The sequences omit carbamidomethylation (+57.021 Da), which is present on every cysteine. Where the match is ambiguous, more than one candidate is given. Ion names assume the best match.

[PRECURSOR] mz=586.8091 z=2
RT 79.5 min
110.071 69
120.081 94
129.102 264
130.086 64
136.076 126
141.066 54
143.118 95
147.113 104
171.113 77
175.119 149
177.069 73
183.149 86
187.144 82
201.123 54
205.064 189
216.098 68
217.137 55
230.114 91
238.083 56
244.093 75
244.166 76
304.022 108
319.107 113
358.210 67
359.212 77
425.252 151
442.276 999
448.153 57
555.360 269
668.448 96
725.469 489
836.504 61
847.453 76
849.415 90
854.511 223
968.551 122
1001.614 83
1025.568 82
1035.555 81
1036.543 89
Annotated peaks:
- 141.066: b2-64
- 143.118: internal-GL-28
- 171.113: internal-GL
- 175.119: y1
- 177.069: a2
- 205.064: b2
- 216.098: internal-NE-28
- 244.093: internal-NE
- 319.107: b3
- 425.252: y4-17
- 442.276: y4
- 448.153: b4
- 555.360: y5
- 668.448: y6
- 725.469: y7
- 836.504: y8-18
- 854.511: y8
- 968.551: y9
- 1025.568: y10
Peptide: M(ox)GNEGLIPGLR
Probability correct: 0.99
Not ruled out: nothing close
Modifications: oxidation on M1 | Calculated monoisotopic mass: 1171.6019 Da | Mass error: +1.5 ppm | Intensity explained: 65% | Bond coverage: 8 of 10 | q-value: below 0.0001 | From protein: Small ribosomal subunit protein uS14 (rpsZ, A0AAI8MM92) | Residues: 47-57 | Taxon: Helicobacter cinaedi | Residues whose order the peaks leave open: P8-L10

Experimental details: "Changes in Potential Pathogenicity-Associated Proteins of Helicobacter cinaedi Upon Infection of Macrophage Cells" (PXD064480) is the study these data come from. The sample comes from Helicobacter cinaedi CCUG 18818 = ATCC BAA-847. Sample details: strain: ATCC BAA-847. Digestion: trypsin. What were the spectra measured on? Q Exactive HF.